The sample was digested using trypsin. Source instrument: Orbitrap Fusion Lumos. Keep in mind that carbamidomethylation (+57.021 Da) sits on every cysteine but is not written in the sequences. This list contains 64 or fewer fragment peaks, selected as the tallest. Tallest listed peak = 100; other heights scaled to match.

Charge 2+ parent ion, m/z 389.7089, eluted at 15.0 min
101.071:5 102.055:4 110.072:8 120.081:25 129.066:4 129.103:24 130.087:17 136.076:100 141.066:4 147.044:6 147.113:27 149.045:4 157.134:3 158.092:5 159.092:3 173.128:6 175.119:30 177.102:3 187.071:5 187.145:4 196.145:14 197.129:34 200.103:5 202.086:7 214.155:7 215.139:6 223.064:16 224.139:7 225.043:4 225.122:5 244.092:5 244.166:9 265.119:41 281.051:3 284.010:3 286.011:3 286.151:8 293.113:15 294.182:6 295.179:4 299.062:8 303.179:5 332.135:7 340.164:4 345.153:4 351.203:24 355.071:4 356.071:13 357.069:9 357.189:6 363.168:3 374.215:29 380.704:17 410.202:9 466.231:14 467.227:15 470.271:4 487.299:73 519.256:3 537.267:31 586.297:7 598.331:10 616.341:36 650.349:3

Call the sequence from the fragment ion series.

For precursor m/z 389.7089 and charge 2+: neutral mass 777.403 Da.

Reading the y ions from the C-terminus, with water plus a proton (19.018) as the start:
y1 147.113: +128.095 = K
y2 294.182: +147.069 = F
y3 351.203: +57.021 = G
y4 466.231: +115.028 = D
y5 537.267: +71.036 = A
y6 650.349: +113.082 = L/I
From the last y ion to the whole peptide (MH+): 128.06 = Q

QLADGFK, calculated mass 777.402 Da, is the peptide that was matched. Caveat: nothing in these steps tells L from I.

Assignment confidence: very strong
Peak identities: 147.113 (y1); 294.182 (y2); 351.203 (y3); 466.231 (y4); 537.267 (y5); 650.349 (y6); 129.103 (y1-H2O); 130.087 (y1-NH3); 519.256 (y5-H2O); 224.139 (b2-H2O); 225.122 (b2-NH3); 295.179 (b3-H2O); 410.202 (b4-H2O); 467.227 (b5-H2O); 101.071 (a1); 214.155 (a2); 380.704 (parent-H2O 2+); 244.092 (ADG internal); 120.081 (Imm-F)